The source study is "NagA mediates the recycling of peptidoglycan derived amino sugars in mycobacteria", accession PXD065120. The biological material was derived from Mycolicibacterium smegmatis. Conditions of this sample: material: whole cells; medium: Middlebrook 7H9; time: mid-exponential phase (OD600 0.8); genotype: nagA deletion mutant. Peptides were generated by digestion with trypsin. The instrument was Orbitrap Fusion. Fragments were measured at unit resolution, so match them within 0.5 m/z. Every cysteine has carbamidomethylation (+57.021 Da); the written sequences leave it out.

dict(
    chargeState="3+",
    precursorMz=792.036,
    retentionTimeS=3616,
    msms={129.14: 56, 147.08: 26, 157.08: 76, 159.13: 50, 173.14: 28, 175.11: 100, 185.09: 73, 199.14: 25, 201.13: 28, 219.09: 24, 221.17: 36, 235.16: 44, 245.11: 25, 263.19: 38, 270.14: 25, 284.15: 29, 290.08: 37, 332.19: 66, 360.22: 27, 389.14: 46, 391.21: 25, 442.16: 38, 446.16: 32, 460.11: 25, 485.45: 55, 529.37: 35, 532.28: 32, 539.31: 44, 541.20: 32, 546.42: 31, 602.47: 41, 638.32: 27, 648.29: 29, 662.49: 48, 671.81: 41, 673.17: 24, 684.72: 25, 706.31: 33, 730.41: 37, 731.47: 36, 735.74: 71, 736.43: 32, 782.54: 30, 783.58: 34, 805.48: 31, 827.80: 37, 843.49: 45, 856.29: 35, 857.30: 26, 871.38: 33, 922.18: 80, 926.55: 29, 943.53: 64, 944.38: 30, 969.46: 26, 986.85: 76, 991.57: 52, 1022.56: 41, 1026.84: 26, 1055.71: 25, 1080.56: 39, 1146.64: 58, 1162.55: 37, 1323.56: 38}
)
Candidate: ALM[Oxidation]AETSAIFGGEHSAHYYFR - secure, 99%
PTMs: oxidation on M3
Calculated monoisotopic mass: 2373.0848 Da
Matched intensity: 39%
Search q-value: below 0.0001
From protein: Phosphomannomutase/phosphoglucomutase (MSMEG_1834, A0QTG6)
Location: 317-337
Measured neutral mass: 2373.086 Da
Peak labels: {"y1": 175.11, "y4": 648.29, "y6": 856.29, "y7": 943.53, "y8": 1080.56, "y11": 1323.56, "y11++": 662.49, "y11+++": 442.16, "y12++": 735.74, "y14++": 827.80, "y15++": 871.38, "y16++": 922.18, "y17++": 986.85, "b2": 185.09, "b3": 332.19, "b5": 532.28, "b19++": 1026.84, "y1-H2O or a2": 157.08, "y7 isotope": 944.38}